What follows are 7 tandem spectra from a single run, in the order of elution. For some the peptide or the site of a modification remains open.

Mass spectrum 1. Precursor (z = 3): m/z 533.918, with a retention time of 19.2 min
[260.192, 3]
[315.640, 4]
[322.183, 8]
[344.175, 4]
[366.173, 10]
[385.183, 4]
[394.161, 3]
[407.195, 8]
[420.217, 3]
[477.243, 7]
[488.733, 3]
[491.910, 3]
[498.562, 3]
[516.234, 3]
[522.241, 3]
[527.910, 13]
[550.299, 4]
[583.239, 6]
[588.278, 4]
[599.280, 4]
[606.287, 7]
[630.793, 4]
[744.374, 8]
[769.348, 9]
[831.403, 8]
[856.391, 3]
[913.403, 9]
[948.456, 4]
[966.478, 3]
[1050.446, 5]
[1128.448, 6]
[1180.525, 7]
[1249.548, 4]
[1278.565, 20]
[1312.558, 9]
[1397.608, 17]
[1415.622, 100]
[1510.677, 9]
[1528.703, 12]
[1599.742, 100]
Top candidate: ALHLDHGSYEGC(cam)LK
Match probability: 99%
Not ruled out: nothing close
Precursor neutral mass: 1598.732 Da
Residues whose order the peaks leave open: L13-K14
Assigned peaks:
[260.192, 3] y2
[315.640, 4] unassigned
[322.183, 8] b3
[344.175, 4] b6^2
[366.173, 10] internal-HLD
[385.183, 4] y6^2
[394.161, 3] unassigned
[407.195, 8] b8-H2O^2
[420.217, 3] y3
[477.243, 7] y4
[488.733, 3] b9-H2O^2
[491.910, 3] unassigned
[498.562, 3] unassigned
[516.234, 3] unassigned
[522.241, 3] unassigned
[527.910, 13] precursor-H2O^3
[550.299, 4] b5
[583.239, 6] y10^2
[588.278, 4] y5-H2O
[599.280, 4] unassigned
[606.287, 7] y5
[630.793, 4] unassigned
[744.374, 8] b7
[769.348, 9] y6
[831.403, 8] b8
[856.391, 3] y7
[913.403, 9] y8
[948.456, 4] unassigned
[966.478, 3] unassigned
[1050.446, 5] y9
[1128.448, 6] unassigned
[1180.525, 7] b11
[1249.548, 4] unassigned
[1278.565, 20] y11
[1312.558, 9] unassigned
[1397.608, 17] y12-H2O
[1415.622, 100] y12
[1510.677, 9] y13-H2O
[1528.703, 12] y13
[1599.742, 100] precursor

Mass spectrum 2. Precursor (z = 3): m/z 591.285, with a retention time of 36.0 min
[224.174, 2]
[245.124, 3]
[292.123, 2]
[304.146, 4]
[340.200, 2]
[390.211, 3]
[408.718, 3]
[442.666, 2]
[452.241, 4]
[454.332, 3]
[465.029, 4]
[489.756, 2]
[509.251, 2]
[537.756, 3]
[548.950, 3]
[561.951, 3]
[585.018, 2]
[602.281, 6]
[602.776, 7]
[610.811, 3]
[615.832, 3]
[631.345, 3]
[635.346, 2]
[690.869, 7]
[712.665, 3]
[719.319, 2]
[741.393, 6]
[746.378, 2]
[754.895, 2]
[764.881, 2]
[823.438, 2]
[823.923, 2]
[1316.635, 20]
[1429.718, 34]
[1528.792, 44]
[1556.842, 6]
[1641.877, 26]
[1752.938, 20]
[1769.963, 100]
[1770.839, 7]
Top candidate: DFDYDKALEGNDKLK via the M+1 peak
Match probability: 55%
Not ruled out: nothing close
Precursor neutral mass: 1770.833 Da (M+1 peak)
Assigned peaks:
[224.174, 2] unassigned
[245.124, 3] unassigned
[292.123, 2] unassigned
[304.146, 4] unassigned
[340.200, 2] unassigned
[390.211, 3] unassigned
[408.718, 3] unassigned
[442.666, 2] unassigned
[452.241, 4] unassigned
[454.332, 3] unassigned
[465.029, 4] unassigned
[489.756, 2] unassigned
[509.251, 2] unassigned
[537.756, 3] unassigned
[548.950, 3] unassigned
[561.951, 3] unassigned
[585.018, 2] unassigned
[602.281, 6] unassigned
[602.776, 7] unassigned
[610.811, 3] unassigned
[615.832, 3] y11^2
[631.345, 3] unassigned
[635.346, 2] unassigned
[690.869, 7] unassigned
[712.665, 3] unassigned
[719.319, 2] unassigned
[741.393, 6] unassigned
[746.378, 2] y13-NH3^2
[754.895, 2] y13^2
[764.881, 2] unassigned
[823.438, 2] unassigned
[823.923, 2] unassigned
[1316.635, 20] unassigned
[1429.718, 34] unassigned
[1528.792, 44] unassigned
[1556.842, 6] unassigned
[1641.877, 26] unassigned
[1752.938, 20] unassigned
[1769.963, 100] unassigned
[1770.839, 7] unassigned

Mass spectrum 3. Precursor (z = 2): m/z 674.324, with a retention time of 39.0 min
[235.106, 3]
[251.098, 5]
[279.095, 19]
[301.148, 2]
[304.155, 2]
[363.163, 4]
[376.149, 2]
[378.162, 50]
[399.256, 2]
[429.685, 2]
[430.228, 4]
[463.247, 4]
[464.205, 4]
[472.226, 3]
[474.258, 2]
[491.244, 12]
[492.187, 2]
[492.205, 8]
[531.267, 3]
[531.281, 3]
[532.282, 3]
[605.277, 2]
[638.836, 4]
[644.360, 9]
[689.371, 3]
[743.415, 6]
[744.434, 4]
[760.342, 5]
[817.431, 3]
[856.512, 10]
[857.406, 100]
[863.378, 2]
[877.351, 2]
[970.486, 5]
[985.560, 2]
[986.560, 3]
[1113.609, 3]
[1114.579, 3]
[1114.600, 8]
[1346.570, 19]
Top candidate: DYVIPGNDDAIR
Match probability: 70%
Not ruled out: nothing close
Precursor neutral mass: 1346.633 Da
Assigned peaks:
[235.106, 3] unassigned
[251.098, 5] a2
[279.095, 19] b2
[301.148, 2] unassigned
[304.155, 2] unassigned
[363.163, 4] unassigned
[376.149, 2] unassigned
[378.162, 50] b3
[399.256, 2] unassigned
[429.685, 2] unassigned
[430.228, 4] unassigned
[463.247, 4] a4
[464.205, 4] unassigned
[472.226, 3] unassigned
[474.258, 2] y4
[491.244, 12] b4
[492.187, 2] unassigned
[492.205, 8] unassigned
[531.267, 3] unassigned
[531.281, 3] unassigned
[532.282, 3] unassigned
[605.277, 2] unassigned
[638.836, 4] unassigned
[644.360, 9] unassigned
[689.371, 3] unassigned
[743.415, 6] unassigned
[744.434, 4] unassigned
[760.342, 5] y7
[817.431, 3] unassigned
[856.512, 10] unassigned
[857.406, 100] y8
[863.378, 2] unassigned
[877.351, 2] unassigned
[970.486, 5] y9
[985.560, 2] unassigned
[986.560, 3] unassigned
[1113.609, 3] unassigned
[1114.579, 3] unassigned
[1114.600, 8] unassigned
[1346.570, 19] unassigned

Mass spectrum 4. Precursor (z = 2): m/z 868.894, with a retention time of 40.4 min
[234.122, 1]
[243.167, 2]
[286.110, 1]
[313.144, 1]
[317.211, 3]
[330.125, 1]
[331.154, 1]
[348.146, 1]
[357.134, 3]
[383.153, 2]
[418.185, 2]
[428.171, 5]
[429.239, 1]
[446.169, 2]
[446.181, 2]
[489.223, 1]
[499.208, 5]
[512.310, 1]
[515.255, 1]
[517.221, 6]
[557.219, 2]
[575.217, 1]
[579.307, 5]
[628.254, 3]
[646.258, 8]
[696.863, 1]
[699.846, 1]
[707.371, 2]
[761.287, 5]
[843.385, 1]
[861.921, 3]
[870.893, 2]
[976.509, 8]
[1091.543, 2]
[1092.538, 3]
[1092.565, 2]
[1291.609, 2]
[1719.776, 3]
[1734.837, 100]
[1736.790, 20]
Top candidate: ADSTAAEDPTAQFDGLK
Match probability: 90%
Not ruled out: nothing close
Precursor neutral mass: 1735.773 Da
Residues whose order the peaks leave open: A1-A5, P9-A11, F13-D14, G15-K17
Assigned peaks:
[234.122, 1] unassigned
[243.167, 2] y2-NH3
[286.110, 1] unassigned
[313.144, 1] unassigned
[317.211, 3] y3
[330.125, 1] unassigned
[331.154, 1] unassigned
[348.146, 1] unassigned
[357.134, 3] b4-H2O
[383.153, 2] unassigned
[418.185, 2] unassigned
[428.171, 5] b5-H2O
[429.239, 1] unassigned
[446.169, 2] unassigned
[446.181, 2] b5
[489.223, 1] a6
[499.208, 5] b6-H2O
[512.310, 1] unassigned
[515.255, 1] unassigned
[517.221, 6] b6
[557.219, 2] unassigned
[575.217, 1] unassigned
[579.307, 5] y5
[628.254, 3] b7-H2O
[646.258, 8] b7
[696.863, 1] unassigned
[699.846, 1] unassigned
[707.371, 2] y6
[761.287, 5] b8
[843.385, 1] unassigned
[861.921, 3] unassigned
[870.893, 2] unassigned
[976.509, 8] y9
[1091.543, 2] y10
[1092.538, 3] unassigned
[1092.565, 2] unassigned
[1291.609, 2] y12
[1719.776, 3] unassigned
[1734.837, 100] unassigned
[1736.790, 20] precursor

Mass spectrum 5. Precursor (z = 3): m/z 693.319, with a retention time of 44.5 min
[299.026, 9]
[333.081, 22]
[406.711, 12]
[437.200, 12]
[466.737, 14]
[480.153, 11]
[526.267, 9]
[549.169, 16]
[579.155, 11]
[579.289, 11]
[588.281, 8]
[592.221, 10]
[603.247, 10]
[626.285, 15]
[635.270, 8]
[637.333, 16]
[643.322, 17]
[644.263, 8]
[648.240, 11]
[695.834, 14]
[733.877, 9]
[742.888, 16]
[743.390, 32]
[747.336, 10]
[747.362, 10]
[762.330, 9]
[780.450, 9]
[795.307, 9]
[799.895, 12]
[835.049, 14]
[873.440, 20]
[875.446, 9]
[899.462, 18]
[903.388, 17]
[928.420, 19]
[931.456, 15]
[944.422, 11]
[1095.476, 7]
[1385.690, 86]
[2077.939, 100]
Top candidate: (cam)-C(cam)DFNVPLQDGKITDENR
Match probability: 70%
Not ruled out: nothing close
Precursor neutral mass: 2076.935 Da
Assigned peaks:
[299.026, 9] unassigned
[333.081, 22] b2
[406.711, 12] unassigned
[437.200, 12] unassigned
[466.737, 14] y8^2
[480.153, 11] b3
[526.267, 9] unassigned
[549.169, 16] unassigned
[579.155, 11] unassigned
[579.289, 11] y10-H2O^2
[588.281, 8] y10^2
[592.221, 10] unassigned
[603.247, 10] unassigned
[626.285, 15] unassigned
[635.270, 8] unassigned
[637.333, 16] unassigned
[643.322, 17] unassigned
[644.263, 8] unassigned
[648.240, 11] unassigned
[695.834, 14] unassigned
[733.877, 9] y13-H2O^2
[742.888, 16] y13^2
[743.390, 32] unassigned
[747.336, 10] unassigned
[747.362, 10] y6
[762.330, 9] unassigned
[780.450, 9] unassigned
[795.307, 9] unassigned
[799.895, 12] y14^2
[835.049, 14] unassigned
[873.440, 20] y15^2
[875.446, 9] y7
[899.462, 18] unassigned
[903.388, 17] b7
[928.420, 19] unassigned
[931.456, 15] unassigned
[944.422, 11] unassigned
[1095.476, 7] unassigned
[1385.690, 86] y12
[2077.939, 100] precursor

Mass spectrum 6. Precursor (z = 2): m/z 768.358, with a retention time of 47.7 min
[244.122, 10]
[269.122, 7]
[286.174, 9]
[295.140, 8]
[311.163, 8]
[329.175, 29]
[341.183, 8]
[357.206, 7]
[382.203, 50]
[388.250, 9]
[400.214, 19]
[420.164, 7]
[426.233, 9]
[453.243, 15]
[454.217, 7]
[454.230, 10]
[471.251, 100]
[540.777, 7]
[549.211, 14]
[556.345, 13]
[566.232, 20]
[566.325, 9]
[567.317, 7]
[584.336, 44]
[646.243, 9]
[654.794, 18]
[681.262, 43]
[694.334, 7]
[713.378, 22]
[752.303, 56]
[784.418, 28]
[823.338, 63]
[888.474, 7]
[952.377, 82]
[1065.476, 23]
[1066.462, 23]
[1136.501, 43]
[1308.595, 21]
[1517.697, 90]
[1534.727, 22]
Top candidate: (cam)-GLTAAIEAADQMC(cam)K
Match probability: 60%
Not ruled out: nothing close
Precursor neutral mass: 1534.701 Da
Assigned peaks:
[244.122, 10] unassigned
[269.122, 7] unassigned
[286.174, 9] internal-LTA
[295.140, 8] unassigned
[311.163, 8] b3-H2O
[329.175, 29] b3
[341.183, 8] unassigned
[357.206, 7] unassigned
[382.203, 50] b4-H2O
[388.250, 9] unassigned
[400.214, 19] b4
[420.164, 7] unassigned
[426.233, 9] unassigned
[453.243, 15] b5-H2O
[454.217, 7] unassigned
[454.230, 10] unassigned
[471.251, 100] b5
[540.777, 7] unassigned
[549.211, 14] y4-NH3
[556.345, 13] a6
[566.232, 20] y4
[566.325, 9] b6-H2O
[567.317, 7] unassigned
[584.336, 44] b6
[646.243, 9] unassigned
[654.794, 18] y12^2
[681.262, 43] y5
[694.334, 7] unassigned
[713.378, 22] b7
[752.303, 56] y6
[784.418, 28] b8
[823.338, 63] y7
[888.474, 7] unassigned
[952.377, 82] y8
[1065.476, 23] y9
[1066.462, 23] unassigned
[1136.501, 43] y10
[1308.595, 21] y12
[1517.697, 90] unassigned
[1534.727, 22] unassigned

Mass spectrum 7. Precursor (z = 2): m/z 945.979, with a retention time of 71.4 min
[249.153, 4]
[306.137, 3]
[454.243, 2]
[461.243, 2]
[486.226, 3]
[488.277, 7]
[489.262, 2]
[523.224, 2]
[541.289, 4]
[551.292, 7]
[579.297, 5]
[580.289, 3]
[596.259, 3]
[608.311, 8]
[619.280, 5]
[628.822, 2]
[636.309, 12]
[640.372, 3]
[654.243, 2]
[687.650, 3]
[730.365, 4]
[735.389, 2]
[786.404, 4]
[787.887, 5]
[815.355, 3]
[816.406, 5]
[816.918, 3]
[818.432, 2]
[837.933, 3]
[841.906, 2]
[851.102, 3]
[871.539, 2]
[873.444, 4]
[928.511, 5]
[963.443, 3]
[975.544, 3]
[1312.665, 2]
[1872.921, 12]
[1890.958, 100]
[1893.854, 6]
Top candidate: FLGNFGPETPETLIAER
Match probability: 75%
Not ruled out: nothing close
Precursor neutral mass: 1889.943 Da
Assigned peaks:
[249.153, 4] unassigned
[306.137, 3] unassigned
[454.243, 2] unassigned
[461.243, 2] unassigned
[486.226, 3] unassigned
[488.277, 7] y4
[489.262, 2] unassigned
[523.224, 2] unassigned
[541.289, 4] unassigned
[551.292, 7] a5
[579.297, 5] b5
[580.289, 3] unassigned
[596.259, 3] unassigned
[608.311, 8] a6
[619.280, 5] b6-NH3
[628.822, 2] unassigned
[636.309, 12] b6
[640.372, 3] unassigned
[654.243, 2] unassigned
[687.650, 3] unassigned
[730.365, 4] y13^2
[735.389, 2] unassigned
[786.404, 4] unassigned
[787.887, 5] unassigned
[815.355, 3] unassigned
[816.406, 5] unassigned
[816.918, 3] unassigned
[818.432, 2] unassigned
[837.933, 3] unassigned
[841.906, 2] unassigned
[851.102, 3] unassigned
[871.539, 2] unassigned
[873.444, 4] unassigned
[928.511, 5] y8
[963.443, 3] b9
[975.544, 3] unassigned
[1312.665, 2] y12
[1872.921, 12] unassigned
[1890.958, 100] unassigned
[1893.854, 6] unassigned

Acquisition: Protein digestion was performed with trypsin.